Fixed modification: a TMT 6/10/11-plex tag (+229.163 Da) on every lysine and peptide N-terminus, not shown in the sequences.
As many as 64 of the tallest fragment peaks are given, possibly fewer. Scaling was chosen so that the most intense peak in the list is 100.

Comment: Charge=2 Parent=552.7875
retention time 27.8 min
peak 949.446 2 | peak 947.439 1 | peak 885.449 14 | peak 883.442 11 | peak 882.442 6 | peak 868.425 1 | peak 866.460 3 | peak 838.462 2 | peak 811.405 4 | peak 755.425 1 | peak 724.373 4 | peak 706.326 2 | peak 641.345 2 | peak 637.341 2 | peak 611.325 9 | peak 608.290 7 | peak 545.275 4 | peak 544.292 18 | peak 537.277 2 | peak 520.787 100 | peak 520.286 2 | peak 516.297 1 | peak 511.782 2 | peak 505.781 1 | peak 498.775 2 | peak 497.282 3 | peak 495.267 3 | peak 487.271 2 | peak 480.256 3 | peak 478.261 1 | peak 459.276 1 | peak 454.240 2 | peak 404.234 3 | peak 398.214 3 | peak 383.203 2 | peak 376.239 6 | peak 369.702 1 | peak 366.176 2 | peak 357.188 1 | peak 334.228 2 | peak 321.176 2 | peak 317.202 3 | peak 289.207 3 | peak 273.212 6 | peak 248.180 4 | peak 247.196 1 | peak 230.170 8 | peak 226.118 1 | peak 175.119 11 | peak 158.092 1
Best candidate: SSM(ox)GPPQR
Match probability: 98%
Close rivals: none in contention
Elemental formula: C42[13C]4H78N13[15N]O15S; Theoretical neutral mass: 1103.5596 Da; Backbone bonds with an ion: 4 of 7; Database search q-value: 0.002; Source protein: Large ribosomal subunit protein uL1 (RpL10Ab, Q9VTP4); Protein positions: 208-215; Species: Drosophila melanogaster; Order not shown by the fragments: M3-G4, P5-Q7
Peaks accounted for:
y1-NH3	158.092
y1	175.119
cleaved tag	230.170
a1	289.207
b1	317.202
a2	376.239
y3-NH3	383.203
b2	404.234
y4-NH3	480.256
b3-CH4SO	487.271
y4	497.282
precursor-CH4SO++	520.787
y5-NH3	537.277
b4-CH4SO	544.292
b4	608.290
y6-CH4SO	637.341
b5-CH4SO	641.345
y7-CH4SO	724.373
b7-CH4SO	866.460

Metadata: Species sampled: Drosophila melanogaster. Sample details: run type: fraction series; strain: w1118; material: thorax (skeletal muscle), male; mixed conditions: age 1 week and 8 weeks; fraction: 12. The sample was digested using trypsin. Spectra were acquired by HCD fragmentation; the instrument was Orbitrap Fusion.